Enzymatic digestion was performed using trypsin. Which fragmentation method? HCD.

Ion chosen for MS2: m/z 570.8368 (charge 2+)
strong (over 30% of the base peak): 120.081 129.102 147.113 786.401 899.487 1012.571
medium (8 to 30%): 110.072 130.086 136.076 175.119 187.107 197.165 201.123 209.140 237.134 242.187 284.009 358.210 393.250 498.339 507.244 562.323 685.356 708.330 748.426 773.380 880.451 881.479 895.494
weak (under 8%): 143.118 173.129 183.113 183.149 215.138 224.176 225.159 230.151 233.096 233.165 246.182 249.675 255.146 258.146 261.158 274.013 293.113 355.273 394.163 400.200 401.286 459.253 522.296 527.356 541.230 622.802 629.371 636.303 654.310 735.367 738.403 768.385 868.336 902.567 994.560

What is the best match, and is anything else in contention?
KLLTYEFVK - near certain

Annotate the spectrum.
120.08 = immonium F, 129.10 = y_1-H2O, 130.09 = y_1-NH3, 136.08 = immonium Y, 147.11 = y_1, 215.14 = int(LT), 224.18 = b_2-H2O, 225.16 = b_2-NH3, 242.19 = b_2, 246.18 = y_2, 293.11 = int(YE), 355.27 = b_3, 393.25 = y_3, 394.16 = int(TYE), 507.24 = int(LTYE), 522.30 = y_4, 541.23 = int(TYEF), 562.32 = prec-NH3^2, 685.36 = y_5, 748.43 = b_6, 786.40 = y_6, 881.48 = y_7-H2O, 895.49 = b_7, 899.49 = y_7, 994.56 = b_8, 1012.57 = y_8